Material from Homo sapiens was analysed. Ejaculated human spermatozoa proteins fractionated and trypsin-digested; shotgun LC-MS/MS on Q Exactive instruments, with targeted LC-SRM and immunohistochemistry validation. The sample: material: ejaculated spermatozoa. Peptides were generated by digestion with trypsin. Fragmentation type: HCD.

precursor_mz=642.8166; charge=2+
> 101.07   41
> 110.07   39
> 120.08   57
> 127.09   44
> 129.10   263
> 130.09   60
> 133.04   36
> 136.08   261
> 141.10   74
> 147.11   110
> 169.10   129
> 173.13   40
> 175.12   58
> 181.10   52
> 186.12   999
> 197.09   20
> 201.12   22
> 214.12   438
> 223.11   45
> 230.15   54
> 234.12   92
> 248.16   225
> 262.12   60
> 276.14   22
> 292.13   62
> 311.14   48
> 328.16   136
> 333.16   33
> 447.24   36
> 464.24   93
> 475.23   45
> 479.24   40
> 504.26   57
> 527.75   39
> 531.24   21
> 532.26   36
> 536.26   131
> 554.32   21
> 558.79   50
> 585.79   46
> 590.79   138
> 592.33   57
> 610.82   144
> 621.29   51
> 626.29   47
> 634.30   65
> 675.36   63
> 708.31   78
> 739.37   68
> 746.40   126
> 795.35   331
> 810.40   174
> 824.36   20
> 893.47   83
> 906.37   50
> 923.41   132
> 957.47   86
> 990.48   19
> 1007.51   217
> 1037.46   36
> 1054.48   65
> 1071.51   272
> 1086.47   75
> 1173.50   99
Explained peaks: 120.08 [imm(F)], 129.10 [y1-H2O+], 130.09 [y1-NH3+], 147.11 [y1+], 186.12 [a2+], 197.09 [b2-NH3+], 214.12 [b2+], 230.15 [y2-H2O+], 234.12 [internal-NF-CO], 248.16 [y2+], 262.12 [internal-NF], 276.14 [internal-M[Oxidation]K], 311.14 [b3-NH3+], 328.16 [b3+], 333.16 [internal-NFA], 447.24 [a4+], 464.24 [y4+], 475.23 [b4+], 479.24 [y8++], 504.26 [y9-CH4SO++], 527.75 [y9-NH3++], 536.26 [y9++], 585.79 [y10++], 592.33 [y5+], 610.82 [parent-CH4SO++], 634.30 [parent-NH3++], 675.36 [y6-CH4SO+], 739.37 [y6+], 746.40 [y7-CH4SO+], 810.40 [y7+], 893.47 [y8-CH4SO+], 957.47 [y8+], 1007.51 [y9-CH4SO+], 1054.48 [y9-NH3+], 1071.51 [y9+]
Match: NVNFAM[Oxidation]KSETK [high]
PTMs: oxidation on M6 | Chemical formula: C54H89N15O19S | Theoretical neutral mass: 1283.6180 Da | Organism: Homo sapiens | Precursor neutral mass: 1283.619 Da | Residues the ladder does not order: S8-E9